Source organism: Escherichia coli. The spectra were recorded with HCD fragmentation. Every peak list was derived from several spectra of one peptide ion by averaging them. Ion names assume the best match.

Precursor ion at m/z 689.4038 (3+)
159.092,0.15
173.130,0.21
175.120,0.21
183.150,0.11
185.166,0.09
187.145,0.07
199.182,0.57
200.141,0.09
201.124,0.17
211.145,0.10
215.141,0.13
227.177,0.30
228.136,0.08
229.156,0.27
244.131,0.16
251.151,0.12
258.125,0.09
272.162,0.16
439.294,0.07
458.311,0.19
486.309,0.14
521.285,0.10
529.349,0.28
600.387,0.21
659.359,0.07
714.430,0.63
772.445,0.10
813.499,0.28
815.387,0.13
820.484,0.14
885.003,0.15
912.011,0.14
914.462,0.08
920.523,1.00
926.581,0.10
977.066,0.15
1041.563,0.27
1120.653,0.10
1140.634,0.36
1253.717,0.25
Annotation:
175.120	y1
458.311	y4
529.349	y5
600.387	y6
714.430	y7
813.499	y8
926.581	y9
820.484	y15(2+)
885.003	y16(2+)
920.523	y17(2+)
977.066	y18(2+)
227.177	b2
1041.563	b9
521.285	b9(2+)
1140.634	b10
1253.717	b11
912.011	y17-NH3(2+)
199.182	a2
First choice: LLAETERLDVLVNAAGILR
Estimated probability: 0.99
Mods: none
Matched intensity: 67%
Residues whose order the peaks leave open: T5-D9, G16-L18